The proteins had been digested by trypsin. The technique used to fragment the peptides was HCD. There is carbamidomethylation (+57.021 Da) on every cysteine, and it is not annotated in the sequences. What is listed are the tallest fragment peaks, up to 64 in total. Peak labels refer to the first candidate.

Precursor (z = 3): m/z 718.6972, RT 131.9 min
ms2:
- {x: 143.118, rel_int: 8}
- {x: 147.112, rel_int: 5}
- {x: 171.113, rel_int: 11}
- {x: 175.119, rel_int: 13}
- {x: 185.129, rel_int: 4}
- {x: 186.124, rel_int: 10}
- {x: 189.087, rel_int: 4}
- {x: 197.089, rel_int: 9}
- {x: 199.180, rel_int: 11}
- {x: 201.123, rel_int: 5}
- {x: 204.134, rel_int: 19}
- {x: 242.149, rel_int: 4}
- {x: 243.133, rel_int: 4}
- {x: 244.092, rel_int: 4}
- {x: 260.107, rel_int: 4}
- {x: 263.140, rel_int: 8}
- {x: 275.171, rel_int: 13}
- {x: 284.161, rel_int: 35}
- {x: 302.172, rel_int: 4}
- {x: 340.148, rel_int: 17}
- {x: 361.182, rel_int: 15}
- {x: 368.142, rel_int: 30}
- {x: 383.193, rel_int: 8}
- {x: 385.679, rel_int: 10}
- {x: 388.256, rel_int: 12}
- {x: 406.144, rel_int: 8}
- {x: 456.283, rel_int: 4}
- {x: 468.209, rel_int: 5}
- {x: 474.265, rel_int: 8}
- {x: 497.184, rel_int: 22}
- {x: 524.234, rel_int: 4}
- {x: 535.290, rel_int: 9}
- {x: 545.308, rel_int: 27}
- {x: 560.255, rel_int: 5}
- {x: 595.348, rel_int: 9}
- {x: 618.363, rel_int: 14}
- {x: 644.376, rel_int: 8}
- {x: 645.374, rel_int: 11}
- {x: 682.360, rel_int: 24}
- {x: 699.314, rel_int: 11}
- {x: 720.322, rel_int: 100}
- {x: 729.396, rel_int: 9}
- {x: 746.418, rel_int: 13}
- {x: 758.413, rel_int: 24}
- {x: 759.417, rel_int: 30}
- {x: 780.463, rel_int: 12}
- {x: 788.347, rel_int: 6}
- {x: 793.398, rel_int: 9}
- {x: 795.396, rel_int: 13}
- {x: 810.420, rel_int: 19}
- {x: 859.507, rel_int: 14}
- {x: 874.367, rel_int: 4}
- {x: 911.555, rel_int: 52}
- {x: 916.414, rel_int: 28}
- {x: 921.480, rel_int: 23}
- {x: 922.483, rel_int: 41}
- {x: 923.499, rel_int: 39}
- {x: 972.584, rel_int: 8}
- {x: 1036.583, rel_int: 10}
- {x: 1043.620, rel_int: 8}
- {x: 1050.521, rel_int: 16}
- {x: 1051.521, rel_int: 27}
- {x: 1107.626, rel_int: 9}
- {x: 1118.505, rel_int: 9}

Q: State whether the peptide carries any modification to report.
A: Affirmative: oxidation on M16.

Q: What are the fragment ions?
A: {"a(2)": 143.118, "y(1)": 147.112, "b(2)": 171.113, "y(2)-H2O": 186.124, "y(2)": 204.134, "int LAG": 242.149, "y(3)": 275.171, "y(4)": 388.256, "y(5)": 535.290, "y(6)-CH4SO": 618.363, "y(6)": 682.360, "b(7)-H2O": 699.314, "y(7)-CH4SO": 746.418, "b(8)": 788.347, "y(7)-NH3": 793.398, "y(7)": 810.420, "y(8)-CH4SO": 859.507, "b(9)": 916.414, "y(8)": 923.499, "y(9)-CH4SO": 972.584, "y(9)": 1036.583, "y(10)-CH4SO": 1043.620, "y(10)": 1107.626, "b(11)": 1118.505}

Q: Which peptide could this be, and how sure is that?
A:
1. VAMQDATAQMALLQFM[Oxidation]LAGK: 99%

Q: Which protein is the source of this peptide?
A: Aconitate hydratase A (AZI87_01405, A0A162GEI8, Bdellovibrio bacteriovorus), residues 67 to 86; number of other genes with the same peptide: 3.